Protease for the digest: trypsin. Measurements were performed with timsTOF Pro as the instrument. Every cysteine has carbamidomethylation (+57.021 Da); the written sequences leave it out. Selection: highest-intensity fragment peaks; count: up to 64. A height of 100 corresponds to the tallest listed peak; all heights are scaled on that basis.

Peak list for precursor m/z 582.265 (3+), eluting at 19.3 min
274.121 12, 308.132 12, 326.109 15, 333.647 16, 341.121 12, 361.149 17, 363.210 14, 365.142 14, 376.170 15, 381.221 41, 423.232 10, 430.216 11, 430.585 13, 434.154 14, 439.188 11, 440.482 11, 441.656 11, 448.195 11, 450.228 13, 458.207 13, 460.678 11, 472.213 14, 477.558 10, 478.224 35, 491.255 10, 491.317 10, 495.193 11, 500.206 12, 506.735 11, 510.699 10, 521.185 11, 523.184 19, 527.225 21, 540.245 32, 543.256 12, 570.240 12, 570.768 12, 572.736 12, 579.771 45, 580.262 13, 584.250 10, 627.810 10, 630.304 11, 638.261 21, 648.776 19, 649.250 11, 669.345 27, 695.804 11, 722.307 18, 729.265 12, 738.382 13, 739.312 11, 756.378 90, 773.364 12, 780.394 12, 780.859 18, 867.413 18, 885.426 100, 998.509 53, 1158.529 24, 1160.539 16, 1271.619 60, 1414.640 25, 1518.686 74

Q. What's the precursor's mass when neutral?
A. 1743.773 Da, obtained as 3 × (m/z − 1.00728).

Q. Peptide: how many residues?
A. It has 14 residues.

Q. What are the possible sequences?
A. EPSCLCIESCKPHK (confidence 0.99)

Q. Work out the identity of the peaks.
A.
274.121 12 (int CL), 308.132 12 (?), 326.109 15 (?), 333.647 16 (?), 341.121 12 (?), 361.149 17 (?), 363.210 14 (y(3)-H2O), 365.142 14 (?), 376.170 15 (?), 381.221 41 (y(3)), 423.232 10 (?), 430.216 11 (?), 430.585 13 (?), 434.154 14 (int CLC), 439.188 11 (?), 440.482 11 (?), 441.656 11 (?), 448.195 11 (?), 450.228 13 (?), 458.207 13 (int PSCL), 460.678 11 (?), 472.213 14 (?), 477.558 10 (?), 478.224 35 (?), 491.255 10 (?), 491.317 10 (?), 495.193 11 (?), 500.206 12 (?), 506.735 11 (?), 510.699 10 (?), 521.185 11 (int SCLC), 523.184 19 (?), 527.225 21 (?), 540.245 32 (?), 543.256 12 (?), 570.240 12 (?), 570.768 12 (y(9)-H2O^2), 572.736 12 (?), 579.771 45 (y(9)^2), 580.262 13 (?), 584.250 10 (?), 627.810 10 (y(10)-NH3^2), 630.304 11 (?), 638.261 21 (?), 648.776 19 (?), 649.250 11 (?), 669.345 27 (y(5)), 695.804 11 (?), 722.307 18 (b(12)-H2O^2), 729.265 12 (b(6)-H2O), 738.382 13 (y(6)-H2O), 739.312 11 (?), 756.378 90 (y(6)), 773.364 12 (?), 780.394 12 (?), 780.859 18 (?), 867.413 18 (y(7)-H2O), 885.426 100 (y(7)), 998.509 53 (y(8)), 1158.529 24 (y(9)), 1160.539 16 (?), 1271.619 60 (y(10)), 1414.640 25 (y(11)-NH3), 1518.686 74 (y(12))

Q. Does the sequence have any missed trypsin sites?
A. None.

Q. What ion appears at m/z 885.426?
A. m/z 885.426: y(7), the last 7 residues (ESCKPHK), charge 1+.